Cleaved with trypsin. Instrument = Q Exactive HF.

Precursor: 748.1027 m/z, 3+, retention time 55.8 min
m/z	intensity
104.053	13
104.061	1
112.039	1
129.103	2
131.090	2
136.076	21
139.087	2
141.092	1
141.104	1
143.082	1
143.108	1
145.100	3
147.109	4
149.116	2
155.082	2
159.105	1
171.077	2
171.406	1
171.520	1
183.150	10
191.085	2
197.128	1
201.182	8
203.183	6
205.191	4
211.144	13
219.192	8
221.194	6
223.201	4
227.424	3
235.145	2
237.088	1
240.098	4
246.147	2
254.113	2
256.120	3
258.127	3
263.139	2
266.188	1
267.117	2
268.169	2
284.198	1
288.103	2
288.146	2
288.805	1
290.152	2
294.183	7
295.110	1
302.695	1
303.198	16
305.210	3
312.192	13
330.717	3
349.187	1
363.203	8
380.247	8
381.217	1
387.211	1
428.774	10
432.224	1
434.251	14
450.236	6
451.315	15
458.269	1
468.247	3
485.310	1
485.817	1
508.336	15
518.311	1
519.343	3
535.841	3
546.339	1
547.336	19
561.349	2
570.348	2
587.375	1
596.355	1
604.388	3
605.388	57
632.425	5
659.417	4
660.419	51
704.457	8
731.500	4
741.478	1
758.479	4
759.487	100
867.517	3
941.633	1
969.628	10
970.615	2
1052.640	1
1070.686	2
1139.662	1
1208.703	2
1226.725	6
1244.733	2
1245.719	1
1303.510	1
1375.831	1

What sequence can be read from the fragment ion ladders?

The neutral mass is 2241.286 Da for the 3+ precursor at m/z 748.1027.

Beginning at water plus a proton (19.018), read the y ions from the C-terminus:
y1 451.315: +432.297 = K(+304.21)
y2 508.336: +57.021 = G
y3 605.388: +97.052 = P
y4 704.457: +99.069 = V
y5 867.517: +163.060 = Y
MH+ minus the last y ion: 1374.78 = residues not identified by this step

b ions read from the N-terminal end; the starting point is a proton (1.007):
b1 434.251: +433.244 = E with the terminal +304.21
b2 547.336: +113.085 = L/I
b3 660.419: +113.083 = L/I
b4 759.487: +99.068 = V
b6 969.628: +210.141 = perhaps L/I + P (order unknown)
b? 1244.733: +275.105 = perhaps M(+15.99) + Q (order unknown)

The complement of y 867.517 lies 131.05 from b 1244.733: M

That gives (itraq8)-ELLV[gap 210.141][gap 275.105]MYVPGK(itraq8); these steps do not settle the rest. Each L may be isoleucine.

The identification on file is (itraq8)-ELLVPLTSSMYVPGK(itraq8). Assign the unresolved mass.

PL weighs 210.137, for the gap of 210.141.
TSS weighs 275.112, for the gap of 275.105.
Peptide mass: 2241.290 Da (calculated).

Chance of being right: 0.99
Assigned peaks: 451.315 y1+; 508.336 y2+; 605.388 y3+; 303.198 y3++; 704.457 y4+; 867.517 y5+; 434.251 b1+; 547.336 b2+; 660.419 b3+; 759.487 b4+; 969.628 b6+; 1244.733 b9+; 587.375 y3-H2O+; 741.478 b4-H2O+; 1226.725 b9-H2O+; 519.343 a2+; 632.425 a3+; 941.633 a6+; 155.082 internal-PG; 183.150 internal-PL-CO; 197.128 internal-VP; 211.144 internal-PL; 235.145 internal-YV-CO; 263.139 internal-YV; 295.110 internal-MY; 312.192 internal-PLT; 104.053 M immonium; 136.076 Y immonium; 305.210 tag ion